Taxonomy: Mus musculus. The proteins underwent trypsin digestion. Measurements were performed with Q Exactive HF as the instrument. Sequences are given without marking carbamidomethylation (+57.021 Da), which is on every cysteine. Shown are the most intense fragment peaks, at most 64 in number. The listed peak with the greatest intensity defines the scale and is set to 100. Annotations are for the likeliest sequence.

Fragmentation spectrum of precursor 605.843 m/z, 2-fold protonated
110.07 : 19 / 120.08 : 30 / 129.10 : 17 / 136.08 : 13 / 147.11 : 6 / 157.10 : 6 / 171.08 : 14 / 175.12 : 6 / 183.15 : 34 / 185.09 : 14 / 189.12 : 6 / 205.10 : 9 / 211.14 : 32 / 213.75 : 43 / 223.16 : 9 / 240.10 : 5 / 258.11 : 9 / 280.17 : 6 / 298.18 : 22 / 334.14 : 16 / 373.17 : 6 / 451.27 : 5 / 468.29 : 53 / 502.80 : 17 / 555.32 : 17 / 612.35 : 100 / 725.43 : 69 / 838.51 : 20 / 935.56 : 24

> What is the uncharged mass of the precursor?
With 1.00728 as the proton mass, (m/z − 1.00728) × 2 = 1209.671 Da.

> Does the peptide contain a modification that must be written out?
The answer is no.

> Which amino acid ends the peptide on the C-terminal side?
Arginine (R)

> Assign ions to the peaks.
| m/z | ion |
|---|---|
| 175.12 | y1 +R |
| 468.29 | y4 +PPV |
| 555.32 | y5 +S |
| 612.35 | y6 +G |
| 725.43 | y7 +I |
| 838.51 | y8 +I |
| 935.56 | y9 +P |
| 373.17 | b4 |
| 451.27 | y4-NH3 |
| 502.80 | y10-H2O++ |
| 171.08 | b2-H2O |
| 258.11 | b3-H2O |
| 157.10 | internal-SP-CO |
| 183.15 | internal-PI-CO |
| 185.09 | internal-SP |
| 211.14 | internal-PI |
| 280.17 | internal-SPI-H2O |
| 298.18 | internal-SPI |

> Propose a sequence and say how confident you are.
1. STSPIIGSPPVR | 0.99

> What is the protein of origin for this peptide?
Protein PAT1 homolog 1 (Patl1, Q3TC46), residues 177 to 188.

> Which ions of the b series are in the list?
b4.

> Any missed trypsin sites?
None.

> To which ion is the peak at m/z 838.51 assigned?
m/z 838.51 is identified as y8, representing the last 8 residues (IIGSPPVR), charge 1+.